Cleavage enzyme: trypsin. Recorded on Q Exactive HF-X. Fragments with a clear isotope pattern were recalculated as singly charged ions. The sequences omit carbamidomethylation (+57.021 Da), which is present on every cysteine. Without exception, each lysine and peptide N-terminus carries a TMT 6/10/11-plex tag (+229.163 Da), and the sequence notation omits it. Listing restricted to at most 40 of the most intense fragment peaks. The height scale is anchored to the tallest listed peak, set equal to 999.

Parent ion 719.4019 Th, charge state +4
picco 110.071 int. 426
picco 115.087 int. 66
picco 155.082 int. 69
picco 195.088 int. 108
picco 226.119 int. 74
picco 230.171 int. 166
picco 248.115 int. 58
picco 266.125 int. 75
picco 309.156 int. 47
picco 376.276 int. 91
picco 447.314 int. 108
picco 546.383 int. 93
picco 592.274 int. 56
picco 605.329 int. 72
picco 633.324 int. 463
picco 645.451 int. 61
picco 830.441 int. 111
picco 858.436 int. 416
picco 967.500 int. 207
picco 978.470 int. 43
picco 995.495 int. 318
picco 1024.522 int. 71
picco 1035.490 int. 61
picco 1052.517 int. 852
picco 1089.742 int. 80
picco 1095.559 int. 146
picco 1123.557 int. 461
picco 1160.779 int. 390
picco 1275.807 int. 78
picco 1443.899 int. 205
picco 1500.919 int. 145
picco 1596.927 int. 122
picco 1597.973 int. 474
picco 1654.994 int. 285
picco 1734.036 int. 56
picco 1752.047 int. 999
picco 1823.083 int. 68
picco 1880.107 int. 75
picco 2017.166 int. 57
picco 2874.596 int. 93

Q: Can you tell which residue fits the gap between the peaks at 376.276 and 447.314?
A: Delta = 71.038; match: alanine (A) (residue mass 71.037).

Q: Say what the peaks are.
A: {"110.071": "immonium H", "155.082": "int PG", "195.088": "int HG", "226.119": "int PQ", "230.171": "intact tag", "266.125": "int QH", "309.156": "int PGPG", "376.276": "y1", "447.314": "y2", "546.383": "y3", "605.329": "a4", "633.324": "b4", "645.451": "y4", "830.441": "a6", "858.436": "b6", "967.500": "a7", "978.470": "b7-NH3", "995.495": "b7", "1024.522": "a8", "1035.490": "b8-NH3", "1052.517": "b8", "1089.742": "y6", "1095.559": "a9", "1123.557": "b9", "1160.779": "y7", "1275.807": "y8", "1443.899": "y10", "1500.919": "y11", "1597.973": "y12", "1654.994": "y13", "1734.036": "y14-H2O", "1752.047": "y14", "1823.083": "y15", "1880.107": "y16", "2017.166": "y17", "2874.596": "parent"}

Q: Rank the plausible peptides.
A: ATCAPQHGAPGPGPADASKVVAK
Match probability: 99%

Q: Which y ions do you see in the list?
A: y1, y2, y3, y4, y6, y7, y8, y10, y11, y12, y13, y14, y15, y16 and y17.